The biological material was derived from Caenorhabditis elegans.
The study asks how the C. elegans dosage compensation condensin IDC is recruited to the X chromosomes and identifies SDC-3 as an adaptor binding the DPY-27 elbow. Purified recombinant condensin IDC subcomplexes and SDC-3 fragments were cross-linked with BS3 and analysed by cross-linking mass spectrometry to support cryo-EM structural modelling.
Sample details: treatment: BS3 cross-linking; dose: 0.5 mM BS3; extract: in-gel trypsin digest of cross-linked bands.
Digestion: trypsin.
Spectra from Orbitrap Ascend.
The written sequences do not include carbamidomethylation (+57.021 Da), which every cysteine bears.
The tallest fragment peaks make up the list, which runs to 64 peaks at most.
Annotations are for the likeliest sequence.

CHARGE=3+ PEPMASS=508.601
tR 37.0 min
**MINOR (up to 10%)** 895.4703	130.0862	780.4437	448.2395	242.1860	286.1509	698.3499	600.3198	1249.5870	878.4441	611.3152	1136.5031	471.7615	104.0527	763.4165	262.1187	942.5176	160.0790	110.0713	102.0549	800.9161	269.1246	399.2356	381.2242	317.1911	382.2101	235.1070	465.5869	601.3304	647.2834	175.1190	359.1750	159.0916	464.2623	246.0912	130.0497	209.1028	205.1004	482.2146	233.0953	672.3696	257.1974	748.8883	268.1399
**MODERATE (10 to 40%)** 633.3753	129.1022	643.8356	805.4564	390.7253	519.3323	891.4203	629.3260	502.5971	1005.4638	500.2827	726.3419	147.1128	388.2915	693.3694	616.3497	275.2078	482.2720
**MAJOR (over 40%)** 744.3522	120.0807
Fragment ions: a1 at 102.0549 | immonium M at 104.0527 | immonium F at 120.0807 | y1-H2O at 129.1022 | y1-NH3 at 130.0862 | y1 at 147.1128 | internal LK at 242.1860 | internal NM at 246.0912 | y2-H2O at 257.1974 | internal FN at 262.1187 | b2-H2O at 268.1399 | b2-NH3 at 269.1246 | y2 at 275.2078 | b2 at 286.1509 | y5²⁺ at 317.1911 | internal NML at 359.1750 | b3-H2O at 381.2242 | b3-NH3 at 382.2101 | y3 at 388.2915 | y6²⁺ at 390.7253 | b3 at 399.2356 | y7²⁺ at 448.2395 | y11³⁺ at 465.5869 | b4-H2O at 482.2720 | b4 at 500.2827 | p-H2O³⁺ at 502.5971 | y4 at 519.3323 | a5 at 601.3304 | b5-H2O at 611.3152 | y5-NH3 at 616.3497 | b5 at 629.3260 | y5 at 633.3753 | b6-H2O at 726.3419 | b6 at 744.3522 | y6-NH3 at 763.4165 | y6 at 780.4437 | y7-NH3 at 878.4441 | b7 at 891.4203 | y7 at 895.4703 | b8 at 1005.4638 | b9 at 1136.5031 | b10 at 1249.5870
Ranked matches:
1. ERITEDFNMLKK, 99%
Elemental formula: C66H110N18O21S | Calculated mass: 1522.7814 Da | Bonds covered: 11 of 11 | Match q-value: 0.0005 | Protein match: Mitotic chromosome and X-chromosome-associated protein mix-1 (mix-1, Q09591) | Protein's organism: Caenorhabditis elegans | Neutral mass: 1522.781 Da